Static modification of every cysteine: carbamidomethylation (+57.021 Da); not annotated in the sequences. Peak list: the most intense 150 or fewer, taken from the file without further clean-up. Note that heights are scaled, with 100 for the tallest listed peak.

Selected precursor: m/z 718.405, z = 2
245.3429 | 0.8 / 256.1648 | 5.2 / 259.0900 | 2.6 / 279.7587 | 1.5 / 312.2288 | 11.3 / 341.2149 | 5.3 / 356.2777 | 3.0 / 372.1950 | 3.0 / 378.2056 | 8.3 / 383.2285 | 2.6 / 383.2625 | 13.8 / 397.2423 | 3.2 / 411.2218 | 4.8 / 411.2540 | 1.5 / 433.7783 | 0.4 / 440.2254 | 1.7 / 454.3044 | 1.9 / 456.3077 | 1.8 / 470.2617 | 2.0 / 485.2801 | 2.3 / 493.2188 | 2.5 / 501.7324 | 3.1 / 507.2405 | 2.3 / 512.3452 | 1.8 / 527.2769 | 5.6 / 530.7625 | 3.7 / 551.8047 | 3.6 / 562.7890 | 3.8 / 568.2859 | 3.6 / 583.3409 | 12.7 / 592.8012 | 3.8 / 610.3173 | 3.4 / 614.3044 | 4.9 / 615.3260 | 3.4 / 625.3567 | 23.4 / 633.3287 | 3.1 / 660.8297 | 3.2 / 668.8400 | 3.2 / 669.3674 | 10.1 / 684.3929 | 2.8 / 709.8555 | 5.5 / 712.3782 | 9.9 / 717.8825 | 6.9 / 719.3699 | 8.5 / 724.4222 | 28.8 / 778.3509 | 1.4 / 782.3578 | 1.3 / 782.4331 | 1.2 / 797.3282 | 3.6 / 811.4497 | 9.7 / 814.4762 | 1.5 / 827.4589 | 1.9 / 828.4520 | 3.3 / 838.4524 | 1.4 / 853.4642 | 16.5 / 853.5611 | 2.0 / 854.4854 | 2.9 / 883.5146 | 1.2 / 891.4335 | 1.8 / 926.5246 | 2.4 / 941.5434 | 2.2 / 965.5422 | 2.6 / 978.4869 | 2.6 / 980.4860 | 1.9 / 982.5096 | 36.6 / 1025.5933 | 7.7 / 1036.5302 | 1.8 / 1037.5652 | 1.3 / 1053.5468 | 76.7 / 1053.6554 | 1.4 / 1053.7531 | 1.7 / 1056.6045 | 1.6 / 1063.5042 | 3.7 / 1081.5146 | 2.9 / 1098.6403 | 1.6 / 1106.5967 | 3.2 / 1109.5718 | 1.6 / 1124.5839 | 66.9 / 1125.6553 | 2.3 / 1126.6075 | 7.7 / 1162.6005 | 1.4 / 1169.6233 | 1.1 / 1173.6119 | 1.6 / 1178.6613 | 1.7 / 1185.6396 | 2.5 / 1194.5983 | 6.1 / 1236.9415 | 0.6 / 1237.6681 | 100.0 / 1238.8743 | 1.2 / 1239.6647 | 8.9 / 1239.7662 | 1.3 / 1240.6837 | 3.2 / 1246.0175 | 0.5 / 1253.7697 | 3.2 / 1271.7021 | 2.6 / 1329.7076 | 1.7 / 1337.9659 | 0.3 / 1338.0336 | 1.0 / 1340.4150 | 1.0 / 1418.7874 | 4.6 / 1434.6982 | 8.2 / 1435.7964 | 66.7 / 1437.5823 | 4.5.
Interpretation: VVLAAEEVK(+86.04)TYK
Confidence: strong
Explained intensity: 69% | Neutral mass: 1434.795 Da | Residues the ladder does not order: T10-K12
Ions assigned: 256.1648 (internal-LAA), 259.0900 (internal-EE), 312.2288 (b3+), 383.2625 (b4+), 411.2218 (y3+), 454.3044 (b5+), 527.2769 (y8++), 562.7890 (y9++), 583.3409 (b6+), 625.3567 (y4+), 684.3929 (a7+), 712.3782 (b7+), 724.4222 (y5+), 811.4497 (b8+), 853.4642 (y6+), 982.5096 (y7+), 1025.5933 (b9+), 1036.5302 (y8-NH3+), 1053.5468 (y8+), 1124.5839 (y9+), 1237.6681 (y10+), 1271.7021 (b11-H2O+), 1435.7964 (p+)

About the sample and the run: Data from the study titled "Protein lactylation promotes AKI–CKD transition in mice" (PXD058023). The sample was sourced from Mus musculus. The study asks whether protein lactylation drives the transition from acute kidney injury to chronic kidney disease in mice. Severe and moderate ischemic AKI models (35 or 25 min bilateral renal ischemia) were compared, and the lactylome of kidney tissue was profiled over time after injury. Conditions of this sample: material: kidney. Proteolytic enzyme: trypsin. Instrument = timsTOF Pro. Fragment m/z values are singly charged equivalents where a charge could be assigned, and as recorded otherwise.